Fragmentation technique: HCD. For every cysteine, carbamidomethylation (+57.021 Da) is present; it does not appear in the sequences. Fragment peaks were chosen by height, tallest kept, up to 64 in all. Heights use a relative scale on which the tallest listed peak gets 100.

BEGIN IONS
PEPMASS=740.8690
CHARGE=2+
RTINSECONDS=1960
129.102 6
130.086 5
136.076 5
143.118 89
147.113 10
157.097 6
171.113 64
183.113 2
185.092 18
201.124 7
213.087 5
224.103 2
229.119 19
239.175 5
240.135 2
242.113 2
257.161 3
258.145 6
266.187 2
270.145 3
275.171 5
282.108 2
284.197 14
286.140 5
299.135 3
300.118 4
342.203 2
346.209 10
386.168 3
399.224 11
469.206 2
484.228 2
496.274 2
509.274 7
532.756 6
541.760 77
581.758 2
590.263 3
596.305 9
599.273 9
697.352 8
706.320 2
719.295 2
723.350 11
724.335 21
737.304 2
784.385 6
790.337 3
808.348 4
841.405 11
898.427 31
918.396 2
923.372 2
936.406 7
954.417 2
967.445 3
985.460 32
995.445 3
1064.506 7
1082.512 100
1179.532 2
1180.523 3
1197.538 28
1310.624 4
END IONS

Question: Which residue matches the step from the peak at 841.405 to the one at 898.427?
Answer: Peak-to-peak difference 57.022; matches glycine (G), residue mass 57.021.

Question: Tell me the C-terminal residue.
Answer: Lysine, K.

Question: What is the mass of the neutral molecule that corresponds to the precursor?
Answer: Taking the proton mass 1.00728 off the m/z and then multiplying by 2 gives 1479.723 Da.

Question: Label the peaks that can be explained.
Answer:
| m/z | ion |
|---|---|
| 129.10 | y1-H2O |
| 130.09 | y1-NH3 |
| 136.08 | immonium Y |
| 143.12 | a2 |
| 147.11 | y1 |
| 157.10 | internal PS-CO |
| 171.11 | b2 |
| 185.09 | internal PS |
| 201.12 | internal IN[Deamidated]-CO |
| 213.09 | internal N[Deamidated]P |
| 224.10 | internal PSG-H2O |
| 229.12 | internal IN[Deamidated] |
| 242.11 | internal PSG |
| 257.16 | y2-H2O |
| 258.15 | y2-NH3 |
| 266.19 | b3-H2O |
| 275.17 | y2 |
| 282.11 | internal N[Deamidated]PS-H2O |
| 284.20 | b3 |
| 299.14 | internal PSGG |
| 300.12 | internal N[Deamidated]PS |
| 342.20 | internal IIN[Deamidated] |
| 346.21 | y3 |
| 386.17 | internal PSGGS |
| 399.22 | b4 |
| 484.23 | y10-H2O++ |
| 496.27 | b5 |
| 509.27 | y4 |
| 532.76 | y11-H2O++ |
| 541.76 | y11++ |
| 590.26 | y12-H2O++ |
| 596.31 | y5 |
| 599.27 | y12++ |
| 697.35 | b8 |
| 784.39 | b9 |
| 841.41 | y8 |
| 898.43 | y9 |
| 967.45 | y10-H2O |
| 985.46 | y10 |
| 1064.51 | y11-H2O |
| 1082.51 | y11 |
| 1179.53 | y12-H2O |
| 1180.52 | y12-NH3 |
| 1197.54 | y12 |
| 1310.62 | y13 |

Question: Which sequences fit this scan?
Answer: GIIN[Deamidated]PSGGSTSYAQK
How sure: 99%

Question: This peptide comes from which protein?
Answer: Immunoglobulin heavy variable 1-46 (IGHV1-46, P01743), residues 68 to 82.